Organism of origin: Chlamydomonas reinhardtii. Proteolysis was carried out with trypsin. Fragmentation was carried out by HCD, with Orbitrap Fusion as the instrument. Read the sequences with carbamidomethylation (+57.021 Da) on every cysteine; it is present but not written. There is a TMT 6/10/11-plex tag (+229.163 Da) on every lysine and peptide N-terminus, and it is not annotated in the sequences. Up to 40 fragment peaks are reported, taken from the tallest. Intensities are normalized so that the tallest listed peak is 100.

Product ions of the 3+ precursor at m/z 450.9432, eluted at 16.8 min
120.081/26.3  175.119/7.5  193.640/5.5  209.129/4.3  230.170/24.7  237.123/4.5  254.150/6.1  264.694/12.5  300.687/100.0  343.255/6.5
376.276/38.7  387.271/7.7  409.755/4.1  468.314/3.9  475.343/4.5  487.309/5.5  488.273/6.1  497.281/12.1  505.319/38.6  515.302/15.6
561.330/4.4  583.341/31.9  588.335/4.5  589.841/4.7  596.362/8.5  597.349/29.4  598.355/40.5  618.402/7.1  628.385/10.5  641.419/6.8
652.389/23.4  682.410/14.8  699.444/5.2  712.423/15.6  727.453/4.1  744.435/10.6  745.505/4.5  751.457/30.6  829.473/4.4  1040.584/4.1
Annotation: 376.276 = y1, 505.319 = y2, 652.389 = y3, 751.457 = y4, 193.640 = b1^2+, 300.687 = b3^2+, 488.273 = b6^2+, 487.309 = y2-18, 468.314 = b2-17, 583.341 = b3-17, 682.410 = b4-17, 829.473 = b5-17, 120.081 = F immonium, 230.170 = cleaved tag
First choice: RVDVFEK - very strong, 99%
Share of listed intensity explained: 59%
Bond coverage: 5 of 6
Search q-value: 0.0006
Taxon: Chlamydomonas reinhardtii
Neutral mass: 1349.808 Da
Stretches of unproven order: V2-D3